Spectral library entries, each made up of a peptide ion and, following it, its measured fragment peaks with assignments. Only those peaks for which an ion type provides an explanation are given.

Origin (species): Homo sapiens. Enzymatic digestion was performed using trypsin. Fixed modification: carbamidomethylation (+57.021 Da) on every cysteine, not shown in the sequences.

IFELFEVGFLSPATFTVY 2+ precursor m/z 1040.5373
m/z 1282.684, Int. 18 (b11)
m/z 1264.671, Int. 17 (b11-H2O)
m/z 1195.651, Int. 26 (b10)
m/z 1082.559, Int. 41 (b9)
m/z 935.489, Int. 38 (b8)
m/z 886.453, Int. 10 (y8 iso1)
m/z 885.444, Int. 10 (y8)
m/z 878.478, Int. 39 (b7)
m/z 850.473, Int. 9 (a7)
m/z 798.408, Int. 24 (y7)
m/z 779.403, Int. 52 (b6)
m/z 761.403, Int. 10 (b6-H2O)
m/z 650.358, Int. 15 (b5)
m/z 617.333, Int. 13 (int PATFTV)
m/z 537.275, Int. 17 (int FELF)
m/z 518.267, Int. 13 (int PATFT)
m/z 503.289, Int. 34 (b4)
m/z 489.277, Int. 8 (int LFEV)
m/z 417.213, Int. 9 (int PATF)
m/z 390.205, Int. 100 (b3)
m/z 281.150, Int. 21 (y2)
m/z 270.147, Int. 21 (int PAT)
m/z 261.161, Int. 39 (b2)
m/z 252.137, Int. 18 (int PAT-H2O)
m/z 233.166, Int. 24 (a2)
Conf.: 99%